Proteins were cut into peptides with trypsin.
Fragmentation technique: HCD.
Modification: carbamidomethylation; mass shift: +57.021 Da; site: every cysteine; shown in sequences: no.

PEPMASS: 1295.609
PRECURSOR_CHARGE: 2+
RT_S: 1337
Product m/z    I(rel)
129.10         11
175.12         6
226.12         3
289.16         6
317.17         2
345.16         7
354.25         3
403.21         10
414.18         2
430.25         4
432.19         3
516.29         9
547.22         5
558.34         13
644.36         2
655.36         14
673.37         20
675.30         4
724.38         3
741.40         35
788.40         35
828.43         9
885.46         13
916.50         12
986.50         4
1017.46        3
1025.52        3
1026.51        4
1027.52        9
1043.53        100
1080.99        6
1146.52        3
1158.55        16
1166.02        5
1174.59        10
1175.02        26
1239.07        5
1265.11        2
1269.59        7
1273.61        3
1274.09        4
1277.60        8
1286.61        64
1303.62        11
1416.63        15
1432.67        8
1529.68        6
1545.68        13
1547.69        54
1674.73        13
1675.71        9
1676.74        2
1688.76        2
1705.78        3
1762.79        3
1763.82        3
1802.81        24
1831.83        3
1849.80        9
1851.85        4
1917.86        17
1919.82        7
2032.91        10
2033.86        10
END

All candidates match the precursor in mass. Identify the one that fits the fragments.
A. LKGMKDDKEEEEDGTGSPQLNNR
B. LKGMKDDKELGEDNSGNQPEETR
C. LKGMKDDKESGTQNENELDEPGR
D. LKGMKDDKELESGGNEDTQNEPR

A (LKGMKDDKEEEEDGTGSPQLNNR). Matching b and y ions: 32 for A, 17 for B, 15 for C and 15 for D.

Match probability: 0.99
Identified fragments: 175.12 [y1] | 226.12 [int(PQ)] | 289.16 [y2] | 317.17 [int(KGM)] | 403.21 [y3] | 430.25 [b4] | 432.19 [int(GMKD)] | 516.29 [y4] | 558.34 [b5] | 644.36 [y5] | 655.36 [b6-H2O] | 673.37 [b6] | 724.38 [y6-NH3] | 741.40 [y6] | 788.40 [b7] | 828.43 [y7] | 885.46 [y8] | 916.50 [b8] | 986.50 [y9] | 1025.52 [y10-H2O] | 1026.51 [y10-NH3] | 1027.52 [b9-H2O] | 1043.53 [y10] | 1080.99 [y19(2+)] | 1146.52 [y20(2+)] | 1158.55 [y11] | 1166.02 [y21-H2O(2+)] | 1174.59 [b10] | 1175.02 [y21(2+)] | 1239.07 [y22(2+)] | 1269.59 [y12-H2O] | 1286.61 [precursor-H2O(2+)] | 1303.62 [b11] | 1416.63 [y13] | 1432.67 [b12] | 1529.68 [b13-H2O] | 1545.68 [y14] | 1547.69 [b13] | 1674.73 [y15] | 1705.78 [b15] | 1762.79 [b16] | 1802.81 [y16] | 1831.83 [b17-H2O] | 1849.80 [b17] | 1917.86 [y17]